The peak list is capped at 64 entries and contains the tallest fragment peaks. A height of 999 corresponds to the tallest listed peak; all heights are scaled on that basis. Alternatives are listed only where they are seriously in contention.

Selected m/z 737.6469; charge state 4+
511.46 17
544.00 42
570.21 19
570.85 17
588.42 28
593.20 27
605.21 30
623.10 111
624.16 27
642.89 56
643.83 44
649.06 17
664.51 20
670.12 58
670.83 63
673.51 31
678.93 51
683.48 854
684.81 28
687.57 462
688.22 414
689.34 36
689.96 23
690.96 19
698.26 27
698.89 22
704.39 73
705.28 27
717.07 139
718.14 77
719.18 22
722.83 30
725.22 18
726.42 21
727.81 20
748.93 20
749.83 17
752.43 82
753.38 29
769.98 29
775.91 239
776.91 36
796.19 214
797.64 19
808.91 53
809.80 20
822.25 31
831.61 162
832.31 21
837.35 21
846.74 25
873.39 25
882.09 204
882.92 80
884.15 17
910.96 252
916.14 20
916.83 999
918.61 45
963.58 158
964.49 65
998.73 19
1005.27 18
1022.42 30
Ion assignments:
717.07,y13 2+
752.43,y14 2+
796.19,y15 2+
831.61,y16 2+
882.09,y17 2+
775.91,y22 3+
916.83,y26 3+
963.58,y18 2+ or b19-H2O 2+
Suggested sequence: TVPIIVLTNAYTASASEIVAGALQDHHR, probability 99%
PTMs: none
Molecular formula: C130H211N37O41
Calculated mass: 2946.5563 Da
Error: +0.7 ppm
Cleavages seen: 7 of 27
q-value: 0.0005
Measured neutral mass: 2946.558 Da
Residues whose order the peaks leave open: T1-V2, P3-V6, L7-Y11, S16-R28

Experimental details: The digest was prepared with trypsin. Instrument | LTQ Orbitrap. MS2 resolution: low (0.5 m/z tolerance).